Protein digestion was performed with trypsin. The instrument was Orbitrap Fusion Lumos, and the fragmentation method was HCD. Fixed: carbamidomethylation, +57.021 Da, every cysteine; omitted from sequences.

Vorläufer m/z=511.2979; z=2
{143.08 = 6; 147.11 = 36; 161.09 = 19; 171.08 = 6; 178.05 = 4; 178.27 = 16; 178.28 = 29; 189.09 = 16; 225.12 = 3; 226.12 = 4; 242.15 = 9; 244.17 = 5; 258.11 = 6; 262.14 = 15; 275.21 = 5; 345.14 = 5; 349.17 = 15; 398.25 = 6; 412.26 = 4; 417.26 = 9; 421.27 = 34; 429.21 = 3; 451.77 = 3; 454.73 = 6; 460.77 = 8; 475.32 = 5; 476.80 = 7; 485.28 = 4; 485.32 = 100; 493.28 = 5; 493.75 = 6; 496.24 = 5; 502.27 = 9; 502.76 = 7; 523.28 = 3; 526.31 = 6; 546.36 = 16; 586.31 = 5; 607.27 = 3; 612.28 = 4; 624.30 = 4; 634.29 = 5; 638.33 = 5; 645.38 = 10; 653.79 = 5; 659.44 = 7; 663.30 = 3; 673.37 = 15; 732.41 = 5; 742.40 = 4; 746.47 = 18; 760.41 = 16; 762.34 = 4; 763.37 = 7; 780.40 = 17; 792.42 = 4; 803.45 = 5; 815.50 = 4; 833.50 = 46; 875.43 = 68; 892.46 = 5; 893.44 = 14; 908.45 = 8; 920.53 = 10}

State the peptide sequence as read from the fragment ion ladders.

For the precursor at m/z 511.2979 in charge state 2+, the neutral mass is 1020.581 Da.

y-ion series, C-terminus onward, starting at 19.018 (water plus a proton):
y1 147.11: +128.09 = K
y2 275.21: +128.10 = K
y4 475.32: +200.11 = maybe L/I + S, or T + V; order not shown
y5 546.36: +71.04 = A
y6 659.44: +113.08 = L/I
y7 746.47: +87.03 = S
y8 833.50: +87.03 = S
y9 920.53: +87.03 = S
Delta (MH+ - last y): 101.06 = T

Sequence with mass gaps: TSSSLA(200.11 Da)KK. Mass does not tell L from I, so L stands for either.

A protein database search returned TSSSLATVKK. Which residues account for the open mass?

TV weighs 200.116, for the gap of 200.11.
The whole peptide comes to 1020.582 Da, against 1020.581 measured.

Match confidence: 0.99
Fragment annotation:
ion	m/z
y8	833.50
y1	147.11
a2	161.09
y7	746.47
y5	546.36
b2	189.09
y9	920.53
y8^2+	417.26
y9^2+	460.77
y6	659.44
b3-H2O	258.11
b2-H2O	171.08
y4	475.32
b4-H2O	345.14
y2	275.21
y8-H2O	815.50
y9-H2O^2+	451.77
Likely co-fragmented peptide: LQRQFSDK (2+), giving b2 242.15, y2 262.14, y3 349.17, b3 398.25, y4 496.24, b4 526.31, y5 624.30, b5 673.37, b6 760.41, y6 780.40, b7 875.43, y7 908.45